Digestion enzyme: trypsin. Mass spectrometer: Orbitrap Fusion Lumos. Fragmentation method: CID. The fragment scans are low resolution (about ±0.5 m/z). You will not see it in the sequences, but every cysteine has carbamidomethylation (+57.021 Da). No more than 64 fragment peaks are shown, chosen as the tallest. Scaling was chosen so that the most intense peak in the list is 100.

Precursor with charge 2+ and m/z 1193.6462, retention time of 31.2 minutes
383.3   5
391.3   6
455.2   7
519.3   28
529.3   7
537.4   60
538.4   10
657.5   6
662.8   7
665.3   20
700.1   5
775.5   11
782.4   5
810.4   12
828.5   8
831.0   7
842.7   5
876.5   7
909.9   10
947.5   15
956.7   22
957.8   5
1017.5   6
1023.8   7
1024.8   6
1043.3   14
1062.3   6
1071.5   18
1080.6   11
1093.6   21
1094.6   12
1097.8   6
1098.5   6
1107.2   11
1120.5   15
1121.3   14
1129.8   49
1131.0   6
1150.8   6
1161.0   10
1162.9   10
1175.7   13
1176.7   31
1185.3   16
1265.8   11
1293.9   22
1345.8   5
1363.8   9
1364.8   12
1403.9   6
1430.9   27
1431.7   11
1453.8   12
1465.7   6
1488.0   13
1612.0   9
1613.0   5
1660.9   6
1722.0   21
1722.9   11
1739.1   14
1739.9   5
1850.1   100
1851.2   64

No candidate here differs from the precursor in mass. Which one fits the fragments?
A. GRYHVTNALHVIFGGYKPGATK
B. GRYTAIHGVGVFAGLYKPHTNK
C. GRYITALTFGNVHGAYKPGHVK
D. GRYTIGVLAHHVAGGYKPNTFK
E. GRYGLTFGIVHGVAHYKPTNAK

GRYITALTFGNVHGAYKPGHVK, option C. Looking at matched b and y ions, we get 4 for A, 4 for B, 20 for C, 2 for D and 3 for E.

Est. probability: 0.99
What each peak is: 383.3 y3; 537.4 y5; 828.5 y7; 956.7 y9; 1093.6 y10; 1363.8 y13; 1612.0 y15; 775.5 b7; 876.5 b8; 1023.8 b9; 1080.6 b10; 1293.9 b12; 1430.9 b13; 1488.0 b14; 1722.0 b16; 1850.1 b17; 519.3 y5-H2O; 1175.7 y11-NH3; 1345.8 y13-H2O; 1176.7 b11-H2O; 1265.8 a12; 538.4 y5 13C; 957.8 y9 13C; 1094.6 y10 13C; 1613.0 y15 13C; 1722.9 b16 13C; 1851.2 b17 13C